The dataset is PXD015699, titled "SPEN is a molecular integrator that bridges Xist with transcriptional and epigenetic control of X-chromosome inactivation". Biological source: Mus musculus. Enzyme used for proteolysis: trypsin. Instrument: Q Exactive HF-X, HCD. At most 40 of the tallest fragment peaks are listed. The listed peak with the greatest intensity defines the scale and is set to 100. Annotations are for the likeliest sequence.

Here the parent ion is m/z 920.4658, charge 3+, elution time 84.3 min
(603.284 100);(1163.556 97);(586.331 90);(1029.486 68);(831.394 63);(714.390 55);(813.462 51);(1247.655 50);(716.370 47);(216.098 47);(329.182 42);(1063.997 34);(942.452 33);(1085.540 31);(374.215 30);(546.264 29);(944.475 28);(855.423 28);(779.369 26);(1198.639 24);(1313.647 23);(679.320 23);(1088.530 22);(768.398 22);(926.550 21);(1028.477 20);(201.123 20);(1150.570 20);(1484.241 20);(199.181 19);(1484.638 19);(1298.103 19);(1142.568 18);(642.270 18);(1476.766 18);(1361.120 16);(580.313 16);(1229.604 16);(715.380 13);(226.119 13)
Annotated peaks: 580.313: y6; 855.423: y9 +SST; 942.452: y10 +S; 1029.486: y11 +S; 1142.568: y12 +L; 1229.604: y13 +S; 216.098: b2 +TN; 329.182: b3 +L; 201.123: y2-NH3; 1150.570: y25-H2O 2+
What it could be:
* TNLLSGVTVSALSADTSLSSSSTGSAFAK (90%)
Modifications: none
Theoretical neutral mass: 2758.3872 Da
Precursor mass error: -4.2 ppm
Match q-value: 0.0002
Organism: Mus musculus
Stretches of unproven order: T1-N2, L4-T16, S21-T23, G24-K29